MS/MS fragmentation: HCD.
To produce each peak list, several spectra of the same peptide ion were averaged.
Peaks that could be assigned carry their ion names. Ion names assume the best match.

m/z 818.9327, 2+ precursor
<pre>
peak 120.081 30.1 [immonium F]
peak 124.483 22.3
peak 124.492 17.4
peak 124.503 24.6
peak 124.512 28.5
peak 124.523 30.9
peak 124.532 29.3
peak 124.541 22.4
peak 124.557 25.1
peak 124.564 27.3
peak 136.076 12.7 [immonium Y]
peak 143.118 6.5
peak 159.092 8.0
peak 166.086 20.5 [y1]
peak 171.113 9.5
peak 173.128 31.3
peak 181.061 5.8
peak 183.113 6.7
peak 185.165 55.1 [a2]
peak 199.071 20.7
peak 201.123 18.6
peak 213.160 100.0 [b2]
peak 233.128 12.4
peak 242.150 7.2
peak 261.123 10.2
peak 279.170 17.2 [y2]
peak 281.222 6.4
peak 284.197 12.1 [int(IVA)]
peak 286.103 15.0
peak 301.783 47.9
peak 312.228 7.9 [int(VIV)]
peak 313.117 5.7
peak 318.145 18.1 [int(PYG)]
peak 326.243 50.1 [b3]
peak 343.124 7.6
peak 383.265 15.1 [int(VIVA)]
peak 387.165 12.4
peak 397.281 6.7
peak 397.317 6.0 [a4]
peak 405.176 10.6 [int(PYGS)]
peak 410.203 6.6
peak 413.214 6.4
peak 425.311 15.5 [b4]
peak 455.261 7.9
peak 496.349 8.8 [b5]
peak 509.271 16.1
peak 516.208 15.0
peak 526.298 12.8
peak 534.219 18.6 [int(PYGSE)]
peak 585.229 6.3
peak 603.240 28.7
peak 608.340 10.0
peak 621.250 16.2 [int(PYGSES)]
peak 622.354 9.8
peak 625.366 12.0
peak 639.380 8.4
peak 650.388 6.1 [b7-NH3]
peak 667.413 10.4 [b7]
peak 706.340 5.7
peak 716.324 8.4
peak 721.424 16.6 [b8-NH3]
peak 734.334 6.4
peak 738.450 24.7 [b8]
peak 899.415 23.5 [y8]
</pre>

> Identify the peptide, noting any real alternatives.
IVIVANGAPYGSESLF
Certainty: firm
Could also be: none found